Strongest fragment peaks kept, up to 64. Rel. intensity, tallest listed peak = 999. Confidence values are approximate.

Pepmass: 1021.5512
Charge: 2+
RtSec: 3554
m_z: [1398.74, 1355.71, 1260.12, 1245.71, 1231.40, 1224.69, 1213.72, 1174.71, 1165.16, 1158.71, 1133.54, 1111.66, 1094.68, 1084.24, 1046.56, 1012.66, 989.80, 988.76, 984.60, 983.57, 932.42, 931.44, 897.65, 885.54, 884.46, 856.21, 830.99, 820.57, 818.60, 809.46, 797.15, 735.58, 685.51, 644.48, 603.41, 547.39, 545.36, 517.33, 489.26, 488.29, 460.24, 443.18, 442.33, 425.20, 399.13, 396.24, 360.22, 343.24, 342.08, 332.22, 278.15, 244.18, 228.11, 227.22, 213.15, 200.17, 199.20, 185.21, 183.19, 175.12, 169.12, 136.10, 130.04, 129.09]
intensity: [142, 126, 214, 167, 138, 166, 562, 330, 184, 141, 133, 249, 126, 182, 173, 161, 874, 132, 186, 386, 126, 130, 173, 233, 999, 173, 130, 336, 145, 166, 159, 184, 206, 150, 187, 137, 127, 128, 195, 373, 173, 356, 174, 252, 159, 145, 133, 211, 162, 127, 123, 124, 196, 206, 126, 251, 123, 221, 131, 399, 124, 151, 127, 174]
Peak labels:
  175.12 y1 +R
  343.24 y3 +PA
  442.33 y4 +V
  884.46 y8
  983.57 y9 +V
  1111.66 y10 +K
  1224.69 y11 +L
  1398.74 y13 +SS
  735.58 y14++ +A
  820.57 y16++ +GL
  856.21 y17++ +A
  185.21 b2 +AL
  332.22 b3 +M[+15.9949]
  460.24 b5 +AG
  644.48 b7 +LA
  931.44 b10 +SSL
  1158.71 b12 +KV
  545.36 a6
  1012.66 precursor-H2O++
  885.54 y8 isotope
  984.60 y9 isotope
ID: ALM[+15.9949]AGLASSLKVPSEEVPAR
Posterior probability: 99%
Formula: C88H152N24O29S
Error: +0.0 ppm
Matched intensity: 37%
Backbone bonds with an ion: 13 of 19
Residues the ladder does not order: A1-L2, P13-E16, P18-A19

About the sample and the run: Sample organism: Mycolicibacterium smegmatis. Conditions of this sample: material: whole cells; medium: Middlebrook 7H9; time: mid-exponential phase (OD600 0.8); genotype: wild type. Digestion protease: trypsin. Instrument | Orbitrap Fusion. The fragment scans are low resolution (about ±0.5 m/z).